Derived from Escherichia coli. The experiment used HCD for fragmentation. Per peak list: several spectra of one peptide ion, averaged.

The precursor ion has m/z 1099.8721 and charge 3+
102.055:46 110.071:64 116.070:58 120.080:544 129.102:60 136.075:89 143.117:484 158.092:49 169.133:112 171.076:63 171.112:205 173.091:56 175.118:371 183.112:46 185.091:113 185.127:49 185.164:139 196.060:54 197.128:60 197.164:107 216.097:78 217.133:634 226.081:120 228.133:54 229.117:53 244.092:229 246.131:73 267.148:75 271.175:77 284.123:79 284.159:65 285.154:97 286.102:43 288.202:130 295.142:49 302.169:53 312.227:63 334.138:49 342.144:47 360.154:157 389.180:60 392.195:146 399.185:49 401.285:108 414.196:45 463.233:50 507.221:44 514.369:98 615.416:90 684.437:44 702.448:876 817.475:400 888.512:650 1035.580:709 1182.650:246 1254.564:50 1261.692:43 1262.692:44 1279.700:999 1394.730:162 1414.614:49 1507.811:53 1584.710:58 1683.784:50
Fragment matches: y1 +R (175.118); y2 +I (288.202); y3 +I (401.285); y4 +L (514.369); y5 +T (615.416); y6 +S (702.448); y7 +D (817.475); y8 +A (888.512); y9 +F (1035.580); y10 +F (1182.650); y11 +P (1279.700); y12 +D (1394.730); y13 +I (1507.811); b2 +GI (171.112); b3 +N (285.154); b4 +E (414.196); y1-NH3 (158.092); y2-NH3 (271.175); y6-H2O (684.437); y11-H2O (1261.692); b12-CH4SO (1254.564); a2 (143.117); int T[+43.0058]A (216.097); int NE-H2O (226.081); int IN (228.133); int ID (229.117); int NE (244.092); int FF-CO (267.148); int PDA (284.123); int STL-H2O (284.159); int FF (295.142); int STL (302.169); int FAD (334.138); int DPF (360.154); int PFF (392.195); int PFFA (463.233); int DPFF (507.221); imm. E (102.055); imm. F (120.080); y11-H2O isotope (1262.692)
Best match: GINESDM[+15.9949]VLMPDAST[+43.0058]AVIDPFFADSTLIIR - 55%; else GINESDMVLM[+15.9949]PDAST[+43.0058]AVIDPFFADSTLIIR - 45%
Positional isomers that this scan does not fully resolve.